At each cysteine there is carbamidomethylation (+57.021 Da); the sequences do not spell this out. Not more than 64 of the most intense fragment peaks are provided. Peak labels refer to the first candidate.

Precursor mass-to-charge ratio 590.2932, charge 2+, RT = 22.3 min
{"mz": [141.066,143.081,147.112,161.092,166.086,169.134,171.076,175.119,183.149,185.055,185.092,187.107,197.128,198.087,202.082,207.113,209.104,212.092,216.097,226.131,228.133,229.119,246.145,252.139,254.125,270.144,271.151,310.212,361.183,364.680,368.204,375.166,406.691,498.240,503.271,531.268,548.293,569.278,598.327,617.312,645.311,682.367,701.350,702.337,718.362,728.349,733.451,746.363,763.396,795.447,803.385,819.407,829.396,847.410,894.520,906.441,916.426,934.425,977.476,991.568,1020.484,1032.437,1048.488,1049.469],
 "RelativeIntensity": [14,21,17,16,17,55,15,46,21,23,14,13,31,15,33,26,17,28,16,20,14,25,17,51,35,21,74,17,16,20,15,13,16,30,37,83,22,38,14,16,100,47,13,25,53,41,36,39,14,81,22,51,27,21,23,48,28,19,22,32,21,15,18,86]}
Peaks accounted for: {"y2": 246.145, "b2": 271.151, "b3": 368.204, "b4": 531.268, "b5": 645.311, "b6": 746.363, "b7": 847.410, "b8": 934.425, "b9": 1048.488, "y2-H2O": 228.133, "y2-NH3": 229.119, "b2-NH3": 254.125, "b6-H2O": 728.349, "b6-H2O++": 364.680, "b7-H2O": 829.396, "b8-H2O": 916.426, "a4": 503.271, "a5": 617.312, "a6": 718.362, "a7": 819.407, "a8": 906.441, "a9": 1020.484, "int. NPY": 375.166}
Matches:
1. RNPYNTTSNL (0.99)
Chemical formula: C49H78N16O18
Matched intensity: 43%
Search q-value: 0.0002
Protein's organism: Madurella mycetomatis

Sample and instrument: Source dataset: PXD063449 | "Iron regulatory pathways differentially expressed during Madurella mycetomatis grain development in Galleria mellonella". Source organism: Madurella mycetomatis. Experimental condition: strain: MM55; material: mycelia; treatment: iron limitation; time: 7 days; medium: iron-deplete yeast nitrogen base with glucose and glutamine, pH 6.5; extract: SDS lysate, FASP tryptic digest. Proteolytic enzyme: trypsin. MS/MS on Q Exactive, fragmentation by HCD.